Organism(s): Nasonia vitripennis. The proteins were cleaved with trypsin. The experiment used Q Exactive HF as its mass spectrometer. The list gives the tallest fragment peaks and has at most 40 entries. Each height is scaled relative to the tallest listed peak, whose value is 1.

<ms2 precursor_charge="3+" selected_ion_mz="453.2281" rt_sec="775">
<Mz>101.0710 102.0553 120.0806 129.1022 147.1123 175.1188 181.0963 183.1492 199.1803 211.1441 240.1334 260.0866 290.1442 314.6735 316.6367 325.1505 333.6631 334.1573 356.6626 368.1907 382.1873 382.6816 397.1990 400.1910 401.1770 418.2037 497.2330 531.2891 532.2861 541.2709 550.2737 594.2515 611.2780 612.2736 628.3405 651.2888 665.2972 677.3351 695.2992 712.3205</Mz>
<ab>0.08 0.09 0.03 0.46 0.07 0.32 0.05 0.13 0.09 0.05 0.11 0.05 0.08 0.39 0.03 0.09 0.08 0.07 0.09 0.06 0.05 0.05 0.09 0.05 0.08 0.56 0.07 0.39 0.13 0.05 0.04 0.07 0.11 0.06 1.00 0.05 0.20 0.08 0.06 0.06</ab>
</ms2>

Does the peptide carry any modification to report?
No modification to report.

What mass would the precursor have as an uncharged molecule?
1356.662 Da, the result of (m/z minus 1.00728) times 3.

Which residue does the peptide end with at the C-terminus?
Arginine, written R.

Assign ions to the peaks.
mz,ion
175.12,y1 +R
290.14,y2 +D
418.20,y3 +Q
531.29,y4 +I
628.34,y5 +P
314.67,y5^2+
400.19,y3-H2O
401.18,y3-NH3
240.13,b2-H2O
368.19,b3-H2O
497.23,b4-H2O
611.28,b5-H2O
712.32,b6-H2O
356.66,b6-H2O^2+
102.06,a1
183.15,internal PI-CO
211.14,internal PI
101.07,immonium Q

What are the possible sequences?
- EKQENTPIQDR | 99%